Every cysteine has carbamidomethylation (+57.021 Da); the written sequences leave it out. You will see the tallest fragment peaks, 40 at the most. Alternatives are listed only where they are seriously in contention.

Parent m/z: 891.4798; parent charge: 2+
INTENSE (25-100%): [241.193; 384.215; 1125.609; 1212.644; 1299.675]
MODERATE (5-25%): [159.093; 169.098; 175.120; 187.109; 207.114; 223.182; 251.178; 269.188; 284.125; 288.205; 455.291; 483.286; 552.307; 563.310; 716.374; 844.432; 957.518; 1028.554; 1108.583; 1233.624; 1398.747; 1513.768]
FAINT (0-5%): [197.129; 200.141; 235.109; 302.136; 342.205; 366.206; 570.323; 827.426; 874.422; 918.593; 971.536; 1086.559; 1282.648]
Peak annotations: 169.098 (internal-PA), 175.120 (y1), 187.109 (internal-VS), 241.193 (a2), 251.178 (b2-H2O), 269.188 (b2), 284.125 (internal-DVS-H2O), 288.205 (y2), 302.136 (internal-DVS), 366.206 (b3-H2O), 384.215 (b3), 455.291 (a4), 483.286 (b4), 552.307 (b5-H2O), 563.310 (y10²⁺), 570.323 (b5), 716.374 (y6), 844.432 (y7), 957.518 (y8), 1028.554 (y9), 1108.583 (y10-NH3), 1125.609 (y10), 1212.644 (y11), 1282.648 (y12-NH3), 1299.675 (y12), 1398.747 (y13), 1513.768 (y14)
Shortlist:
- [Acetyl]-LLDVSSPALQNNAELR, 0.75
Observed mass: 1780.945 Da

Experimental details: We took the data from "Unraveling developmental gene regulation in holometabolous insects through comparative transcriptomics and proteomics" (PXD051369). Sample species: Bombyx mori. enzyme=trypsin. Fragmentation: HCD; instrument: Orbitrap Exploris 480.